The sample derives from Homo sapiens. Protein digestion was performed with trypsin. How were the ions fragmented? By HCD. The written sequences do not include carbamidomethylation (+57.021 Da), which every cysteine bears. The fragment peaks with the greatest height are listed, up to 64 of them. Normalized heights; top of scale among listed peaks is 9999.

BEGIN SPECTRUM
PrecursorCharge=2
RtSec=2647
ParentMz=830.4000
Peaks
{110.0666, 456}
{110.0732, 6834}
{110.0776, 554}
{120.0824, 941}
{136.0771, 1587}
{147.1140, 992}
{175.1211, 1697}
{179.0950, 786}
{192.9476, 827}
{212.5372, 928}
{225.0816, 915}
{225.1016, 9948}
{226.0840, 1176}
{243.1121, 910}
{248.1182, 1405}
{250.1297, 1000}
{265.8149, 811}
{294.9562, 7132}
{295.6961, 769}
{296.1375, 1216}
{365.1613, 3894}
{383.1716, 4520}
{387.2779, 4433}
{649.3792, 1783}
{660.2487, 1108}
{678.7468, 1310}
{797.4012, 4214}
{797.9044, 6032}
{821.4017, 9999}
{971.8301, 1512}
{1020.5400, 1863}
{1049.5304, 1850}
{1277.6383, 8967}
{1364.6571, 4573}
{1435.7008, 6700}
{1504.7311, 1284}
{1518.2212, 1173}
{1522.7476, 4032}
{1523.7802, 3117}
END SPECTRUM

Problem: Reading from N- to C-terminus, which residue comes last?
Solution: Arginine (R)

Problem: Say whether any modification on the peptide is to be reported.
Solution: Yes: deamidation on Q9.

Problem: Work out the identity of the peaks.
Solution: 110.0732 (imm. H) | 120.0824 (imm. F) | 175.1211 (y1) | 225.1016 (b2) | 296.1375 (b3) | 365.1613 (b4-H2O) | 383.1716 (b4) | 387.2779 (y3) | 649.3792 (y5) | 821.4017 (p-H2O²⁺) | 1049.5304 (y9) | 1277.6383 (y11) | 1364.6571 (y12) | 1435.7008 (y13) | 1504.7311 (y14-H2O) | 1522.7476 (y14)

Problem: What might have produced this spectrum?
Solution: HSASPMGVQ[+0.9840]DFDIVR, almost certain, 99%

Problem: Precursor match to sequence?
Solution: Compared with the calculated m/z (830.3934), the error amounts to +7.9 ppm.

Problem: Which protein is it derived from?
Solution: Thromboxane-A synthase (TBXAS1, P24557), residues 287 to 301.

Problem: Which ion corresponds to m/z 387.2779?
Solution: m/z: 387.2779 | Ion: y3 | Description: the last 3 residues (IVR), charge 1+

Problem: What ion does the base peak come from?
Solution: The signal at m/z 821.4017 corresponds to p-H2O²⁺, namely the whole peptide after loss of water.